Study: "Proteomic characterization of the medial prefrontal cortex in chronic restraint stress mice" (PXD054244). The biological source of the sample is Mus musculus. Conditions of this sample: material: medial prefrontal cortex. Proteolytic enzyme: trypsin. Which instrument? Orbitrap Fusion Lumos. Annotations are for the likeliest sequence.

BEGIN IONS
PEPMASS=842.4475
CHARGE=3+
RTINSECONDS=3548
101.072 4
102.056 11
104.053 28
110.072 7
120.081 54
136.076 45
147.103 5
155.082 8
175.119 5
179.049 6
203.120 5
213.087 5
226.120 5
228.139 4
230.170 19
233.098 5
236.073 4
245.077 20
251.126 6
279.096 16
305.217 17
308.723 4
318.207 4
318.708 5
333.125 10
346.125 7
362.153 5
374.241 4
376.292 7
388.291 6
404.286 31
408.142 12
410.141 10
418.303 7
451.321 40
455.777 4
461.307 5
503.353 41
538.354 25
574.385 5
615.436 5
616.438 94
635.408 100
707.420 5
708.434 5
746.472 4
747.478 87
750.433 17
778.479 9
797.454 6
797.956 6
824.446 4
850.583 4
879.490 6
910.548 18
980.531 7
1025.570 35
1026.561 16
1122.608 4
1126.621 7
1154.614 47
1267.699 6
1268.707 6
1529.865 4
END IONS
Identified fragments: 102.056 is immonium E | 104.053 is immonium M | 120.081 is immonium F | 136.076 is immonium Y | 213.087 is int(DP) | 233.098 is int(MT) | 245.077 is int(DE) | 279.096 is int(YD) | 305.217 is whole tag | 318.207 is y3(2+) | 346.125 is int(TED) | 376.292 is a1 | 404.286 is b1 | 408.142 is int(YDE) | 410.141 is int(MYD) | 451.321 is y1 | 503.353 is b2 | 538.354 is y2 | 616.438 is b3 | 635.408 is y3 | 747.478 is b4 | 750.433 is y4 | 910.548 is b5 | 980.531 is y6 | 1025.570 is b6 | 1126.621 is a7 | 1154.614 is b7 | 1267.699 is b8 | 1268.707 is b8+i
Candidate peptides:
1. [TMTpro]-VVLMYDEIFMTEDPSK[TMTpro]	99%
Modifications: a TMTpro tag on the N-terminus and a TMTpro tag on K16 | Cleavages seen: 13 of 15 | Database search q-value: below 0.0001 | Source protein: Armadillo-like helical domain-containing protein 3 (Armh3, Q6PD19) | Protein positions: 25-40 | Observed mass: 2524.321 Da